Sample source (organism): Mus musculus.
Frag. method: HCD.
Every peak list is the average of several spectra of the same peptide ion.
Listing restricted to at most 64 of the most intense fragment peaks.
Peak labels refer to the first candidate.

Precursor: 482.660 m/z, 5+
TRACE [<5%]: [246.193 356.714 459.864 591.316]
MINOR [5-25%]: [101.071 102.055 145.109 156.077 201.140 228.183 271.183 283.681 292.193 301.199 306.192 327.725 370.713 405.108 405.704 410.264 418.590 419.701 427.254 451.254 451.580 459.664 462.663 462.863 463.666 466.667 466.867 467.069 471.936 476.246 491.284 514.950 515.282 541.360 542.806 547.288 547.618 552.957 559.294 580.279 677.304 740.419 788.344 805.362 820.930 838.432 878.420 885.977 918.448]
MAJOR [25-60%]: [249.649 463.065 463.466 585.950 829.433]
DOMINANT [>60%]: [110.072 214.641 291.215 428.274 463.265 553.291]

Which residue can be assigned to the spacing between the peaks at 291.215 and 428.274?
Gap: 137.059 | Match: histidine (H) | Residue mass: 137.059

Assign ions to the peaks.
- 101.071: immonium Q
- 102.055: immonium E
- 110.072: immonium H
- 145.109: whole tag
- 214.641: y2(2+)
- 249.649: b3-98(2+)
- 271.183: y3(2+)
- 291.215: y1
- 306.192: b4-98(2+)
- 327.725: y4(2+)
- 370.713: b5-98(2+)
- 405.108: C[Carbamidomethyl]ED internal
- 410.264: y2-18
- 419.701: b5(2+)
- 427.254: b6-98(2+)
- 428.274: y2
- 451.254: b8(3+)
- 463.065: parent-98(5+)
- 463.265: parent-98(5+)+i
- 463.466: parent-98(5+)+2i
- 463.666: parent-98(5+)+3i
- 476.246: b6(2+)
- 491.284: b7-98(2+)
- 541.360: y3
- 585.950: b11(3+)
- 677.304: K[iTRAQ4plex]C[Carbamidomethyl]ED internal
- 740.419: b5-98
- 829.433: b11-98(2+)
- 878.420: b11(2+)
- 885.977: b12-98(2+)

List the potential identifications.
[iTRAQ4plex]-RQS[Phospho]LELQK[iTRAQ4plex]C[Carbamidomethyl]EDILHK[iTRAQ4plex] - confident, 99%

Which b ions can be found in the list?
b5, b6, b8 and b11.

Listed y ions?
y1, y2, y3 and y4.

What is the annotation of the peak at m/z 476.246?
At m/z 476.246: b6(2+), corresponding to the first 6 residues (RQSLEL), charge 2+.

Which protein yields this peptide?
Tyrosine-protein kinase BAZ1B (Baz1b, Q9Z277), residues 1336 to 1350.